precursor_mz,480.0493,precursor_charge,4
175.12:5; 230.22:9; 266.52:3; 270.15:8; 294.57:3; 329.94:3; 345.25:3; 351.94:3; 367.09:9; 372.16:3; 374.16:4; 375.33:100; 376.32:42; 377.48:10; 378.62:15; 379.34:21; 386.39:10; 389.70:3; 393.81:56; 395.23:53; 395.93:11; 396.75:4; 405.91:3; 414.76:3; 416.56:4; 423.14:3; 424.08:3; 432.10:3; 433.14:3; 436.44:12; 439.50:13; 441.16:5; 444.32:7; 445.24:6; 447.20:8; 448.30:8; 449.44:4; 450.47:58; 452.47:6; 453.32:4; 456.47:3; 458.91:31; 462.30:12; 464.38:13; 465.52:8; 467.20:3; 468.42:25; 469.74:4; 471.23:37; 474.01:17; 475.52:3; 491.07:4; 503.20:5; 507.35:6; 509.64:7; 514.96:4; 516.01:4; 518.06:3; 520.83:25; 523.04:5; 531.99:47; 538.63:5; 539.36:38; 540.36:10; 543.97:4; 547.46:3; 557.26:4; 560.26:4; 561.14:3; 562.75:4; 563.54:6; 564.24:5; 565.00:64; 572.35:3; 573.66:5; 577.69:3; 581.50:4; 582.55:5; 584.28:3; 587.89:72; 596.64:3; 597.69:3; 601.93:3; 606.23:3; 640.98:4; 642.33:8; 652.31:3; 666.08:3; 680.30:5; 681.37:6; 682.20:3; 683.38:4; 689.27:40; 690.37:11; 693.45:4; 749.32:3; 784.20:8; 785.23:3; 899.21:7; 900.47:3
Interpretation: (+229.16)-K(+229.16)ALELDQERK(+229.16)
Probability: 0.98
Molecular formula: C76[13C]12H152N19[15N]3O24 | Monoisotopic mass: 1916.1663 Da | Error: +0.9 ppm | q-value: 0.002 | From protein: Radixin (RDX, P35241) | Observed mass: 1916.168 Da
Annotated peaks: 565.00 (b6 2+), 395.23 (y4 2+), 386.39 (b3 2+)

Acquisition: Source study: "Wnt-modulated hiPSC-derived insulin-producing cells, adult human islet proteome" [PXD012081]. The sample was obtained from Homo sapiens. Conditions of this sample: run type: fraction series; material: hiPSC-derived pancreatic endocrine cells and adult pancreatic islets (mixed in TMT pool); extract: basic pH reversed-phase peptide fraction. Peptides were produced with trypsin as the protease. The instrument was Orbitrap Fusion, and the fragmentation method was CID. Low-resolution MS/MS; allow 0.5 m/z on fragment masses.